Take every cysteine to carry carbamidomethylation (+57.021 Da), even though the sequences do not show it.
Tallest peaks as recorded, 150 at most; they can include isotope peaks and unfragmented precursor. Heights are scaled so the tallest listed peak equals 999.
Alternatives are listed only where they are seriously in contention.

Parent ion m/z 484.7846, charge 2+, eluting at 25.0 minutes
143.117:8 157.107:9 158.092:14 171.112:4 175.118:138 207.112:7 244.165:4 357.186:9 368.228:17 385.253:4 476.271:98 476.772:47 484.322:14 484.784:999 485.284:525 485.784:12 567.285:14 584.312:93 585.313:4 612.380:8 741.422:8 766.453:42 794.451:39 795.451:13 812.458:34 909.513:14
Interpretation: RAELNPLR
Match confidence: very high
PTMs: none
Calculated monoisotopic mass: 967.5563 Da
Share of listed intensity explained: 98%
Bonds covered: 5 of 7
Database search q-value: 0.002
Precursor neutral mass: 967.555 Da
Residues whose order the peaks leave open: L4-N5, P6-L7
Assignments: y1-H2O (157.107), y1-NH3 (158.092), y1 (175.118), b3 (357.186), y3-NH3 (368.228), y3 (385.253), precursor-NH3++ (476.271), precursor-NH3++ iso1 (476.772), precursor++ (484.784), precursor++ iso1 (485.284), precursor++ iso2 (485.784), b5-NH3 (567.285), b5 (584.312), b5 iso1 (585.313), y5 (612.380), y6 (741.422), a7 (766.453), b7 (794.451), b7 iso1 (795.451), y7 (812.458)

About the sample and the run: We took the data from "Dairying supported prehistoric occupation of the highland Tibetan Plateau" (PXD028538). Recorded for this sample: extract: SP3 protein extraction, tryptic peptides. Cleavage enzyme: trypsin. The mass spectrometer used for acquisition was Q Exactive.